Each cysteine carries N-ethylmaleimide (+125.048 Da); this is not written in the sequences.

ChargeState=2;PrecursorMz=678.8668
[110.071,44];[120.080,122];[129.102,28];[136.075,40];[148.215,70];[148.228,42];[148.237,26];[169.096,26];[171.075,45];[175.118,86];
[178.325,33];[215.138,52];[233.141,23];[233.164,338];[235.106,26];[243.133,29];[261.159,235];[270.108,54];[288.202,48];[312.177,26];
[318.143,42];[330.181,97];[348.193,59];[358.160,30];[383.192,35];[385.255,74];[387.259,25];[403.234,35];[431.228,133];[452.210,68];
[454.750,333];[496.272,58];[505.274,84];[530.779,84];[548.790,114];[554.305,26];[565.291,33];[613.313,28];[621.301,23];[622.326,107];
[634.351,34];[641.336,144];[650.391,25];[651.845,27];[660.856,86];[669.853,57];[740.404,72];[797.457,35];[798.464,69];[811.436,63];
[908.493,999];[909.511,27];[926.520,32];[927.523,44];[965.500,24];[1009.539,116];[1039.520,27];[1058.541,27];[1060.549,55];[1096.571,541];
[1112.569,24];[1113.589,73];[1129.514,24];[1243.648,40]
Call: IFSTPAVSHEIR
Confidence: 99%
Precursor error: -0.5 ppm
Matched intensity: 74%
Cleavages seen: 10 of 11
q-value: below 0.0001
Cleavage: one end was not made by the enzyme
Order taken from the database: H9-E10
Interpreted peaks: Imm-H 110.07 | Imm-F 120.08 | int(PA) 169.10 | y1 175.12 | int(EI-CO) 215.14 | a2 233.16 | int(FS) 235.11 | int(EI) 243.13 | b2 261.16 | y2 288.20 | b3-H2O 330.18 | b3 348.19 | b4-H2O 431.23 | y8^2 454.75 | y9-H2O^2 496.27 | y9^2 505.27 | y10^2 548.79 | y4 554.31 | y11-H2O^2 613.31 | int(PAVSHE) 621.30 | y11^2 622.33 | y5 641.34 | parent-H2O^2 669.85 | y6 740.40 | y7 811.44 | y8 908.49 | y9 1009.54 | y10 1096.57 | y11 1243.65

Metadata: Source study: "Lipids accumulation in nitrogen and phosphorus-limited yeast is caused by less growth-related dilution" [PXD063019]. The study covers Yarrowia lipolytica and Rhodotorula toruloides. Recorded for this sample: strain: IFO0880; material: cells; method: label-free data-dependent acquisition, Orbitrap Fusion Lumos. Proteins were cut into peptides with trypsin. Fragmentation used: HCD.